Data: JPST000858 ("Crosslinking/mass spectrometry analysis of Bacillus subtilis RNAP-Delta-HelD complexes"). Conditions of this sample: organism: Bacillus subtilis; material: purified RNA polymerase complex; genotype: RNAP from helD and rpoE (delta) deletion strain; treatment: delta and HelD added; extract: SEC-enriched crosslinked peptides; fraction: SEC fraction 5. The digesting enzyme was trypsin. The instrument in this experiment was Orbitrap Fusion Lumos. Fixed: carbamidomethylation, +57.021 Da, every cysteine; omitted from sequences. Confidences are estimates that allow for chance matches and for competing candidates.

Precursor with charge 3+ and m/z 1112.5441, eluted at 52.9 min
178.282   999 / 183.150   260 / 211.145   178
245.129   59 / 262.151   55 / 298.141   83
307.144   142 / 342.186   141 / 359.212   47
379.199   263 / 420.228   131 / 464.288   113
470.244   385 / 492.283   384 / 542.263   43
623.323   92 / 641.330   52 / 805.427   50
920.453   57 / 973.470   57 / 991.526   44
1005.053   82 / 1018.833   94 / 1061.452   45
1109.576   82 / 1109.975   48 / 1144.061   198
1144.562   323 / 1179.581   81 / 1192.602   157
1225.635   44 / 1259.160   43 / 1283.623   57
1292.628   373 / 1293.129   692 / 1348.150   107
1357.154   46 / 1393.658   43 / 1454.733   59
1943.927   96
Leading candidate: QAVPLM[Oxidation]QPEAPIVGTGM[Oxidation]EYVSGKDSGAAVICK [toss-up, 45%]; QAVPLM[Oxidation]NPESPIVGTGMEYVSAKDSGAAVICK [long shot, 15%]
Interpreted peaks, assuming the first: 298.141 [int. PEA], 307.144 [y2], 379.199 [b4-NH3], 420.228 [y3], 492.283 [b5-NH3], 805.427 [y8], 920.453 [y9], 1192.602 [y12], 1454.733 [y14]